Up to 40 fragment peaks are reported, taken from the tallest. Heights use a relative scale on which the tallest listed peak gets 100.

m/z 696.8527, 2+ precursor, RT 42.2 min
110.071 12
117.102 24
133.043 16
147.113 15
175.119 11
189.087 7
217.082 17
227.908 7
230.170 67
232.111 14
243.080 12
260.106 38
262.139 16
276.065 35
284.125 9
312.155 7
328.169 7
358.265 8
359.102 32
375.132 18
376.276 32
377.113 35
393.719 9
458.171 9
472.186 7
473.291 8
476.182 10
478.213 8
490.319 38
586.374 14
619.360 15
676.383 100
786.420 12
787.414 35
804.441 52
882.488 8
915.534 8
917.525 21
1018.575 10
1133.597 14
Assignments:
376.28 y1
490.32 y2
619.36 y3
676.38 y4
804.44 y5
917.53 y6
1018.58 y7
1133.60 y8
260.11 b2
375.13 b3
476.18 b4
358.27 y1-H2O
473.29 y2-NH3
787.41 y5-NH3
393.72 y5-H2O^2+
458.17 b4-H2O
232.11 a2
189.09 internal DT-CO
217.08 internal DT
276.07 internal C(cam)D
359.10 internal C(cam)DT-H2O
377.11 internal C(cam)DT
133.04 immonium C(cam)
230.17 tag ion
Possible sequences: {"VC(cam)DTLQGENK(tmt)": 0.99}
Formula: C54[13C]4H98N15[15N]O21S; Theoretical neutral mass: 1391.6918 Da; Bond coverage: 8 of 9; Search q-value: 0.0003; From protein: Golgin subfamily B member 1 (GOLGB1, Q14789); Position in protein: 2278-2287; Species: Homo sapiens; Observed mass: 1391.691 Da; Order not shown by the fragments: V1-C2

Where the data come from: Material from Homo sapiens was analysed. Enzymatic digestion was performed using trypsin. Fragmentation was carried out by HCD.